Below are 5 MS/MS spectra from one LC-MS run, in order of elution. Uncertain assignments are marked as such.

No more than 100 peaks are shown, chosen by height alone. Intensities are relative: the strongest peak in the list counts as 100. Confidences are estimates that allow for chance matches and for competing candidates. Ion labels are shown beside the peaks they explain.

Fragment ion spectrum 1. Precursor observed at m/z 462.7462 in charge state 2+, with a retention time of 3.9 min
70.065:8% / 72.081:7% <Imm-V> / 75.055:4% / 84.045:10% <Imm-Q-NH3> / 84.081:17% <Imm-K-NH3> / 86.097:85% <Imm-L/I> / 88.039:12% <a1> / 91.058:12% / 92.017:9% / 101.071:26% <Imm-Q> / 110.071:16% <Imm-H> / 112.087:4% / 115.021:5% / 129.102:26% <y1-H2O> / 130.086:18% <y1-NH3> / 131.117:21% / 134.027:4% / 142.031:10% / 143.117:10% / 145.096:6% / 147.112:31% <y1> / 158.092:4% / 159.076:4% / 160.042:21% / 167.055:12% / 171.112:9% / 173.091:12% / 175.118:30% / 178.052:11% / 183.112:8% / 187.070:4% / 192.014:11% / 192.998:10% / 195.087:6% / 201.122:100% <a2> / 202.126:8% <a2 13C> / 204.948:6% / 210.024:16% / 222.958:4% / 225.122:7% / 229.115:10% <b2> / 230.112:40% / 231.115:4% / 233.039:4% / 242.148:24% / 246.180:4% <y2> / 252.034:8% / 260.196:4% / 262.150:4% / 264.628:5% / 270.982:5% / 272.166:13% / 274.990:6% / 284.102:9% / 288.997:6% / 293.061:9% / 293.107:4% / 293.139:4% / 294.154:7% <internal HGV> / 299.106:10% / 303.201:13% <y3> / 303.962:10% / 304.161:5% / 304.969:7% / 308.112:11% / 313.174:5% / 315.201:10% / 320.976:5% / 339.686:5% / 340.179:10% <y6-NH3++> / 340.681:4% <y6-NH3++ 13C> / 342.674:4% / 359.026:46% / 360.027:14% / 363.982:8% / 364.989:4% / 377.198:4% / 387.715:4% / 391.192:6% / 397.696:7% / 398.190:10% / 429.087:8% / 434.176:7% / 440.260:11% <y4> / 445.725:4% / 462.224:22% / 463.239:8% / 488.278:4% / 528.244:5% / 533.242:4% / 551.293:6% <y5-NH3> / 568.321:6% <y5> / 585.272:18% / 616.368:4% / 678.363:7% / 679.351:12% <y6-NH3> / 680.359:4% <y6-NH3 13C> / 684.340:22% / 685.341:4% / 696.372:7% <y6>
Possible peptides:
#1 DLQQHGVK (95%)

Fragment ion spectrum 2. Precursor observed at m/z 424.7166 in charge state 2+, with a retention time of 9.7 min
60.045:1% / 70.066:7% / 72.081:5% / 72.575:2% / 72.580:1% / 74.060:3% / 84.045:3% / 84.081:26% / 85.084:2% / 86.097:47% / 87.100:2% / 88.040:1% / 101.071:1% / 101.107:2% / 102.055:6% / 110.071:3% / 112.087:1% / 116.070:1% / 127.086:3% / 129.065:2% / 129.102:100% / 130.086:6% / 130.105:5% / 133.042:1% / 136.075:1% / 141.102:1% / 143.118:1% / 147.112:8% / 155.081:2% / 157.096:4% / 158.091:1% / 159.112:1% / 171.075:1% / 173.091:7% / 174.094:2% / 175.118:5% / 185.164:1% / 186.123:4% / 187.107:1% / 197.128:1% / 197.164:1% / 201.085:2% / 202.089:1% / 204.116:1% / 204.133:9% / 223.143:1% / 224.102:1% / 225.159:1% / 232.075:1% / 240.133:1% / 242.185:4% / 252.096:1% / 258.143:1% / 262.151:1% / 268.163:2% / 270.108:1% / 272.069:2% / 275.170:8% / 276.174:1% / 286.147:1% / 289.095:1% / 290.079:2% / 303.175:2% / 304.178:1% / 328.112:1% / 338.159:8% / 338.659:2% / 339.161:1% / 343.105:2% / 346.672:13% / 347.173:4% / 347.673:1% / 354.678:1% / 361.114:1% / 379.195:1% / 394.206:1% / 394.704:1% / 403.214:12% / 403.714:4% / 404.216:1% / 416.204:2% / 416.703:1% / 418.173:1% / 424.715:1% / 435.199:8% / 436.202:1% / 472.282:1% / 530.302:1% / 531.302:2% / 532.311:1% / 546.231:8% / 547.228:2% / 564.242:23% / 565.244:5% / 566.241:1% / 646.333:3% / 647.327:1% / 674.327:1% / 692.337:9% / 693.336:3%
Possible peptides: no confident match

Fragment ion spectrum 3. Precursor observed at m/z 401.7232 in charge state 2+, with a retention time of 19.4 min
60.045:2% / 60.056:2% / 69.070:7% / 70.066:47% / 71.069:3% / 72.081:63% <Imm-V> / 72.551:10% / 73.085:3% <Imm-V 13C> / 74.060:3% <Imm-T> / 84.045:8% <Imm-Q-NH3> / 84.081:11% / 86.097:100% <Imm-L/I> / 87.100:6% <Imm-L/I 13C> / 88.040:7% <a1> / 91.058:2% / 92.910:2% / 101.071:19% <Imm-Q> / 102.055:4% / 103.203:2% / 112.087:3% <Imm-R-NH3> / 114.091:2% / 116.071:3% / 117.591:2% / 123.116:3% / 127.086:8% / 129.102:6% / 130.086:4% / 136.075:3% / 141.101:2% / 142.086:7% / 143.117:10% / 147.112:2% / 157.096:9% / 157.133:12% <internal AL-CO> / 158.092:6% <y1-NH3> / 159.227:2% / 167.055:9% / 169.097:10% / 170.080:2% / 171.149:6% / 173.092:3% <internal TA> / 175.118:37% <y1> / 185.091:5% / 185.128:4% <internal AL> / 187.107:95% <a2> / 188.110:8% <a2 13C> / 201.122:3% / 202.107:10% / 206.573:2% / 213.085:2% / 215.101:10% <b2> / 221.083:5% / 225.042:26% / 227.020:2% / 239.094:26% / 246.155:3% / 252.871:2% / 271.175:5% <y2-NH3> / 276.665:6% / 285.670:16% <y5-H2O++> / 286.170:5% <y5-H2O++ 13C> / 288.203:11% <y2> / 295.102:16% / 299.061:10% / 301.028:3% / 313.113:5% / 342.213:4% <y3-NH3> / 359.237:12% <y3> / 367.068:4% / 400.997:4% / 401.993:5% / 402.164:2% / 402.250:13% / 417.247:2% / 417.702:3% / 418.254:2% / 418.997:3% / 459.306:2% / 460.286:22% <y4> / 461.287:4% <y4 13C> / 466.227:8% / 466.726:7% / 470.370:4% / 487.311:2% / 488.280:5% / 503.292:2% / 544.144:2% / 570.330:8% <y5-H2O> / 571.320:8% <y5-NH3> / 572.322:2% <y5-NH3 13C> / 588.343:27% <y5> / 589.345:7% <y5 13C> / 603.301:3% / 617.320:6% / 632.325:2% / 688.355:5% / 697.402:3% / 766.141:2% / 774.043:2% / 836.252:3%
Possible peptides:
#1 DVQTALR (85%)

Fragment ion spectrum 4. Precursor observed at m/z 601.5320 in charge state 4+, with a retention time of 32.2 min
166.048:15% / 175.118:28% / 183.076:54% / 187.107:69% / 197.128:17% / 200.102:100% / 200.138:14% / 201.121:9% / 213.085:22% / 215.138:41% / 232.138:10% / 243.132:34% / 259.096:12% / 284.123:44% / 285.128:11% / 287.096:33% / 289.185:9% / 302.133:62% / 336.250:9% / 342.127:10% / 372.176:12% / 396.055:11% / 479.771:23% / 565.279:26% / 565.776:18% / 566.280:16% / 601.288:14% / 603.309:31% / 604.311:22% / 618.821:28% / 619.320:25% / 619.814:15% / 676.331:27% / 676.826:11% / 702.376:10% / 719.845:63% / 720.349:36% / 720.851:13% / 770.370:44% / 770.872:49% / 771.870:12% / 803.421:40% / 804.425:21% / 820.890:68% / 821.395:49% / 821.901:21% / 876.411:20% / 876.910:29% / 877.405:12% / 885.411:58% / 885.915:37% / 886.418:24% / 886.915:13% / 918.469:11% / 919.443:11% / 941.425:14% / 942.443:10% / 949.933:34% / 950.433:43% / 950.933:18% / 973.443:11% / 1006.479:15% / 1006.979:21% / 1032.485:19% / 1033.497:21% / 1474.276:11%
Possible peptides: unassigned

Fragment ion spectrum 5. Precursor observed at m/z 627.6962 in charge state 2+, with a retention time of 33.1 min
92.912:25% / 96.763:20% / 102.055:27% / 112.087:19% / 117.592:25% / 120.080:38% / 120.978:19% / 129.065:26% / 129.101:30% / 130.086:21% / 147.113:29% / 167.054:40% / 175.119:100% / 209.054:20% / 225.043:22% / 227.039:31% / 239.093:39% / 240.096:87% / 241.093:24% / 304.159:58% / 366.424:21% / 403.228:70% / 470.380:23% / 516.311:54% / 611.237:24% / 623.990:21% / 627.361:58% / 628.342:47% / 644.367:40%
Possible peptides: none found

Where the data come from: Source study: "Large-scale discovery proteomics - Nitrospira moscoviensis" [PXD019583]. Organism of origin: Nitrospira moscoviensis. Sample conditions: run type: fraction series; strain: M-1; genome: NZ_CP011801.1; material: cells; medium: NOB mineral salts medium with nitrite; setting: membrane bioreactor, steady state; extract: soluble protein fraction, high pH reversed-phase fractionated; fraction: high pH fraction 1. The sample was digested using trypsin. The instrument in this experiment was Q Exactive.